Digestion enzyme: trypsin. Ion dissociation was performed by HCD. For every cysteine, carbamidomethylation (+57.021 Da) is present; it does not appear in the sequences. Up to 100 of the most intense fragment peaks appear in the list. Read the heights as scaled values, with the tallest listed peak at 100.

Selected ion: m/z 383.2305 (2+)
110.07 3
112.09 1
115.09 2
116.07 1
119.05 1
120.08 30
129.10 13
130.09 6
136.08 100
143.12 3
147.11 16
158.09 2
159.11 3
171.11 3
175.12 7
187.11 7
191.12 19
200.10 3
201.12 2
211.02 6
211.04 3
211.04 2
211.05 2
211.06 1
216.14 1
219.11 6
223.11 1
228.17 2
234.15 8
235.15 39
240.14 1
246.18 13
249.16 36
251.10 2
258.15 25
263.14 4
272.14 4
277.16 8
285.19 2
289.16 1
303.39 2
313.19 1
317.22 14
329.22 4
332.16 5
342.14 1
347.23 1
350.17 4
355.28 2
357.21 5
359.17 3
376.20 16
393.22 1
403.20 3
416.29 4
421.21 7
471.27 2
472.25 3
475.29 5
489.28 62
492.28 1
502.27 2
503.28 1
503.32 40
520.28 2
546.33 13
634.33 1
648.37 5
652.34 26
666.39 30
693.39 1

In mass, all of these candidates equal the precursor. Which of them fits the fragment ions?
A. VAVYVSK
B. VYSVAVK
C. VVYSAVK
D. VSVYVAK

Select B (VYSVAVK). b and y ions matched: 4 for A, 9 for B, 5 for C and 4 for D.

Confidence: very high
Matched peaks:
y1-H2O: 129.10
y1-NH3: 130.09
imm Y: 136.08
int. VA-CO: 143.12
y1: 147.11
int. SV-CO: 159.11
int. VA: 171.11
int. SV: 187.11
int. YS-CO: 223.11
y2-H2O: 228.17
a2: 235.15
int. SVA-H2O: 240.14
y2: 246.18
int. YS: 251.10
int. SVA: 258.15
b2: 263.14
y3: 317.22
b3-H2O: 332.16
b3: 350.17
int. SVAV: 357.21
y4: 416.29
int. YSVA: 421.21
a5: 492.28
b5-H2O: 502.27
y5: 503.32
b5: 520.28
y6-H2O: 648.37
y6: 666.39
Further peaks fit a co-eluting peptide: AFAGAISK, charge 2, m/z 382.72; its peaks: b2 219.11, y2 234.15, y3 347.23, y5 475.29, y6 546.33, y7 693.39